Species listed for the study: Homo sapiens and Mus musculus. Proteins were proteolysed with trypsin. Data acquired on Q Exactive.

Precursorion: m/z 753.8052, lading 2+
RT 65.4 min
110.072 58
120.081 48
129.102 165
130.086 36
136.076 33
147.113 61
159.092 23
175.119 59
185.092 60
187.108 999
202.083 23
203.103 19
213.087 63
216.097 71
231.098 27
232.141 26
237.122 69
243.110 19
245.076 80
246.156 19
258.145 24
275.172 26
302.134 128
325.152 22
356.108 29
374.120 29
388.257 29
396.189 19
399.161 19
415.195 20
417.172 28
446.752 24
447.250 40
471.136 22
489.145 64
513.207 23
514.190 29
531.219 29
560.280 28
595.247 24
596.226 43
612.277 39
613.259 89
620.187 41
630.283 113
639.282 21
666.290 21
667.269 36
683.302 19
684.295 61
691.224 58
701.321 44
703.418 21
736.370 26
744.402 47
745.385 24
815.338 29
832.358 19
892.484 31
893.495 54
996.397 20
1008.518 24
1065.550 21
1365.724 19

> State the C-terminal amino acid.
Alanine (A).

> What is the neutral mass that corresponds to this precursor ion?
Multiplying (m/z − 1.00728) by 2 gives a neutral mass of 1505.596 Da.

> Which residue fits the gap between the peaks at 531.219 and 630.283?
It works out to 99.064, which fits valine (V) (residue mass 99.068).

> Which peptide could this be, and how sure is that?
NTNSNVAMDEEDPA (99%)

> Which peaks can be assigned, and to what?
187.108,y2
302.134,y3
216.097,b2
417.172,b4
531.219,b5
630.283,b6
701.321,b7
832.358,b8
399.161,b4-H2O
513.207,b5-H2O
514.190,b5-NH3
612.277,b6-H2O
613.259,b6-NH3
684.295,b7-NH3
815.338,b8-NH3
185.092,int. DP-CO
202.083,int. NS
213.087,int. DP
245.076,int. DE
356.108,int. DEE-H2O
374.120,int. DEE
415.195,int. NSNV
489.145,int. DEED

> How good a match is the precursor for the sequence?
The expected m/z is 753.8043, making the error +1.2 ppm.